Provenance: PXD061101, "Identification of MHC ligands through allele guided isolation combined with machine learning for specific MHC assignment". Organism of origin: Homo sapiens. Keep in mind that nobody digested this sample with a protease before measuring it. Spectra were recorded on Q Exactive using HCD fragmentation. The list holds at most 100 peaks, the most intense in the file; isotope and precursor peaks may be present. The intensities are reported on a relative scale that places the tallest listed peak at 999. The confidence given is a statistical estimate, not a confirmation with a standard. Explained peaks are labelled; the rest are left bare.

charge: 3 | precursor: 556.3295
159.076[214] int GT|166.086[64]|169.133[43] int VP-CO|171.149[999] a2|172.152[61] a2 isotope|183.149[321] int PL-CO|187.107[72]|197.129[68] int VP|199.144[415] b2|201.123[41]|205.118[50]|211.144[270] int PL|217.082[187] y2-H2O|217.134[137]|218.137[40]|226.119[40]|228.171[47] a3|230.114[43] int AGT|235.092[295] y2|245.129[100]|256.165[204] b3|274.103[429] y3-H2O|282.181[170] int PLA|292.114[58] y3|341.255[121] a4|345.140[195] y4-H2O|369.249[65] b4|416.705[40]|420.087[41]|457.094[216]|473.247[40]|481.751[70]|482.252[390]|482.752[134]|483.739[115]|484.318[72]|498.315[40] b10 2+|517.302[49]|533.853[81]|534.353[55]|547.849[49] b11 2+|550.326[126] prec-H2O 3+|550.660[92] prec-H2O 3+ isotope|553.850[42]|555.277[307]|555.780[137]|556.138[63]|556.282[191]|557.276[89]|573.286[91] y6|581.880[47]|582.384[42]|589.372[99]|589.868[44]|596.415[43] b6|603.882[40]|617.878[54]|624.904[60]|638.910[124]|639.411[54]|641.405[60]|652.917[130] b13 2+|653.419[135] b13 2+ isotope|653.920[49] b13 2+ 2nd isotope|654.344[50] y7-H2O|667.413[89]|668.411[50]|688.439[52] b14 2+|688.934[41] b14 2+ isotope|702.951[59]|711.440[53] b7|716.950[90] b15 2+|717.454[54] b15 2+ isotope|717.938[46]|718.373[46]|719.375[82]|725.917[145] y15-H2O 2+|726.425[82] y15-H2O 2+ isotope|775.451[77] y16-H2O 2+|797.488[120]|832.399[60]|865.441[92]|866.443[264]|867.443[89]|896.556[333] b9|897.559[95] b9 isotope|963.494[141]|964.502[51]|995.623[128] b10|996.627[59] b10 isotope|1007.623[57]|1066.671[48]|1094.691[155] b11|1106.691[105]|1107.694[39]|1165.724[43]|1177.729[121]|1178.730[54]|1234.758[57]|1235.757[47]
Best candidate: VVGIKVDKGVVPLAGTD [0.99]
Mods: none
Calculated mass: 1665.9665 Da
Error: +0.1 ppm
Matched intensity: 56%
Backbone bonds with an ion: 11 of 16
Protein's organism: Homo sapiens
Order not fixed by the main ion series: K5-V6, K8-G9, P12-L13, T16-D17